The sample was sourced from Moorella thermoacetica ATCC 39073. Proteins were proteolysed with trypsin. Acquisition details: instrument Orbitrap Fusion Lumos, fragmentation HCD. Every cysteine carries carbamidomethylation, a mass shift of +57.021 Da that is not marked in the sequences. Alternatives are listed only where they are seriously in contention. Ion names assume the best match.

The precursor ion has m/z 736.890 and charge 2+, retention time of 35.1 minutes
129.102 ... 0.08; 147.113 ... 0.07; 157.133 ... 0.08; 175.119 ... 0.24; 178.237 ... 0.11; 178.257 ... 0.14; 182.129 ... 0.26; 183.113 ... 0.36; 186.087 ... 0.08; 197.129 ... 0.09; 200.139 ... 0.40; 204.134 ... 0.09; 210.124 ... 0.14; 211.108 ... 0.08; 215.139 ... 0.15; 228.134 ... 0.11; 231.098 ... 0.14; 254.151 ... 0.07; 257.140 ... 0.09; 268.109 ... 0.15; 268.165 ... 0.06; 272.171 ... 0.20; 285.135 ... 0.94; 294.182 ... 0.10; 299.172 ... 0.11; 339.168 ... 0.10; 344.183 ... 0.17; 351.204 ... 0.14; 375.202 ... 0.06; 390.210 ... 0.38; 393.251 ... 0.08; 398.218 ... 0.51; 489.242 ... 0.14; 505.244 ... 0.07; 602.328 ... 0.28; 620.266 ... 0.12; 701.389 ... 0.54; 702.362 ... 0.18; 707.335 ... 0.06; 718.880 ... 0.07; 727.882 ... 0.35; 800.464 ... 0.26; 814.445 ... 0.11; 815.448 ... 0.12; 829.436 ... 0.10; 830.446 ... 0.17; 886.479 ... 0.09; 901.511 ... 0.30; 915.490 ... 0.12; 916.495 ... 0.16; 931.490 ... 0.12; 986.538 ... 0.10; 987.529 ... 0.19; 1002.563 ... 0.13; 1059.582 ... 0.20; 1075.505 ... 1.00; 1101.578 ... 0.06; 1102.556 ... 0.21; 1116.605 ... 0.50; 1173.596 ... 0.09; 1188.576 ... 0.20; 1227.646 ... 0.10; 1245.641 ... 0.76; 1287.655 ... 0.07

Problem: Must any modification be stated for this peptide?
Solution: None to report.

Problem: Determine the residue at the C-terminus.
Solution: R (arginine).

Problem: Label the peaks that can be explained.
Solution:
mz,ion
175.119,y1
375.202,y3
489.242,y4
602.328,y5
701.389,y6
800.464,y7
901.511,y8
1002.563,y9
1059.582,y10
1116.605,y11
1245.641,y12
228.134,b2
1227.646,y12-H2O
210.124,b2-H2O
211.108,b2-NH3
339.168,b3-H2O
200.139,a2
727.882,prec-H2O²⁺
299.172,INA internal

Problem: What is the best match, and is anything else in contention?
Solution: QVEGGTTVVINAER, 0.99

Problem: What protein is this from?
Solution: Dissimilatory sulfite reductase beta subunit (Moth_1629, Q2RI08), residues 222 to 235 (other genes whose proteins hold it: 1).

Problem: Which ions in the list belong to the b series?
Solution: b2.

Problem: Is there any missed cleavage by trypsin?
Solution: Count: 0.